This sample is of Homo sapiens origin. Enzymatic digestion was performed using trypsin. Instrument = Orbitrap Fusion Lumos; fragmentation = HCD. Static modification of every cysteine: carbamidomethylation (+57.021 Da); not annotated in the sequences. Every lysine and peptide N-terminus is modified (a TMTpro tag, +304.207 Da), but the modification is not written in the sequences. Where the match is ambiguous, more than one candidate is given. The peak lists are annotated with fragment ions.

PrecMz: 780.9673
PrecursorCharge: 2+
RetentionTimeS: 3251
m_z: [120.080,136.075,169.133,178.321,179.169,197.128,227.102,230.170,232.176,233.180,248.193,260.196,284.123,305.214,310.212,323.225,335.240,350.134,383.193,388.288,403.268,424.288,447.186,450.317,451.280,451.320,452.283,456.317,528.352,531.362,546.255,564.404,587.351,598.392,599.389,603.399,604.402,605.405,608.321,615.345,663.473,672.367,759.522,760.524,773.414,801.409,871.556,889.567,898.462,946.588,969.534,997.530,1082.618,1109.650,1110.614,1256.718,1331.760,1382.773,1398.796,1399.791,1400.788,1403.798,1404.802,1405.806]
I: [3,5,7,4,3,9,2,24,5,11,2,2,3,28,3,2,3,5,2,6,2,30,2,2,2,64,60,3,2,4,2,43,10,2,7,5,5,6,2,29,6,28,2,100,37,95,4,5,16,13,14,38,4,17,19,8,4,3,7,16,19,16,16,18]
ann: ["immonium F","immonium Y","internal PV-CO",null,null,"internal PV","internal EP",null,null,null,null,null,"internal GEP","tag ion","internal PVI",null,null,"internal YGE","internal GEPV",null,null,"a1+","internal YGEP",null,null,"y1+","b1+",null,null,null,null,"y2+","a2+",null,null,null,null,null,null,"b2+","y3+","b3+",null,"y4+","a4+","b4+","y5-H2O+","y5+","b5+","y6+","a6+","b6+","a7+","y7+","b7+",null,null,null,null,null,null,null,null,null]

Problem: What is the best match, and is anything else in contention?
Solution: FYGEPVIK (99%)

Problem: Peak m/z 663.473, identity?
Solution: m/z 663.473 represents y3+, namely the last 3 residues (VIK), charge 1+.